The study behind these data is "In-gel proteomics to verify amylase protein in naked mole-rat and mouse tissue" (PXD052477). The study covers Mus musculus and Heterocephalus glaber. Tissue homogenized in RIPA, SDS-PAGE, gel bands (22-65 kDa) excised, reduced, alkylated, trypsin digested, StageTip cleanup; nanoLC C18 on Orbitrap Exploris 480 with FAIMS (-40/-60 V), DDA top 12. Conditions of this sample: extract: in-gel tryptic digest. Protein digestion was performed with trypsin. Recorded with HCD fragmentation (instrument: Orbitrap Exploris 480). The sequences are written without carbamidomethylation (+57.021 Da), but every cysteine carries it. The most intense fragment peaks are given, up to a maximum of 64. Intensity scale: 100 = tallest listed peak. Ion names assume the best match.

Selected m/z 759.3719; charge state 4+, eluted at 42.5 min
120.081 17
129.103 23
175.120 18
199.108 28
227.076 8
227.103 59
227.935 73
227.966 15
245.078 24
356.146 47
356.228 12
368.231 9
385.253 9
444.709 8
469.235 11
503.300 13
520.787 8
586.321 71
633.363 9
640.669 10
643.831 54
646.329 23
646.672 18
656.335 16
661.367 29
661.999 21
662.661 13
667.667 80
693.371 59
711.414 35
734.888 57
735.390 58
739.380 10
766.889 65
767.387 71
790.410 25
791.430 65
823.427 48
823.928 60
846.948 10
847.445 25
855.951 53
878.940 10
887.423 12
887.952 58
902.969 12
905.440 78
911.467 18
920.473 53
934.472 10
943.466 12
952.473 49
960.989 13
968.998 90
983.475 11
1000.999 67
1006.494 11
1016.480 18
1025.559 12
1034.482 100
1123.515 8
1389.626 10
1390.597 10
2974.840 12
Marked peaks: 175.120 -> y1 +R, 385.253 -> y3 +PL, 711.414 -> y6 +PTQ, 586.321 -> y9++ +NW[+3.9949]R, 643.831 -> y10++ +D, 693.371 -> y11++ +V, 766.889 -> y12++ +M[+15.9949], 823.427 -> y13++ +L, 887.952 -> y14++ +E, 952.473 -> y15++ +E, 1000.999 -> y16++ +P, 667.667 -> y16+++, 356.228 -> b3 +KLN, 503.300 -> b4 +F, 661.367 -> b6 +SA, 790.410 -> b7 +E, 905.440 -> b8 +D, 1034.482 -> b9 +E, 1389.626 -> b12 +PEE, 368.231 -> y3-NH3, 520.787 -> y8-NH3++, 734.888 -> y12-CH4SO++, 791.430 -> y13-CH4SO++, 855.951 -> y14-CH4SO++, 878.940 -> y14-H2O++, 920.473 -> y15-CH4SO++, 943.466 -> y15-H2O++, 968.998 -> y16-CH4SO++, 887.423 -> b8-H2O, 444.709 -> b8-NH3++, 1016.480 -> b9-H2O, 199.108 -> PT internal, 227.103 -> EP internal, 245.078 -> ED internal, 356.146 -> EPE internal, 120.081 -> imm F, 735.390 -> y12-CH4SO++ 13C, 767.387 -> y12++ 13C, 823.928 -> y13++ 13C
Best hit: KLNFSAEDEPEELM[+15.9949]VDNW[+3.9949]RPTQPLR
Confidence in the match: fairly high, 85%
Elemental formula: C131H204N36O45S | Calculated mass: 3033.4502 Da | Precursor mass error: +2.7 ppm | Backbone bonds with an ion: 16 of 24 | Precursor neutral mass: 3033.458 Da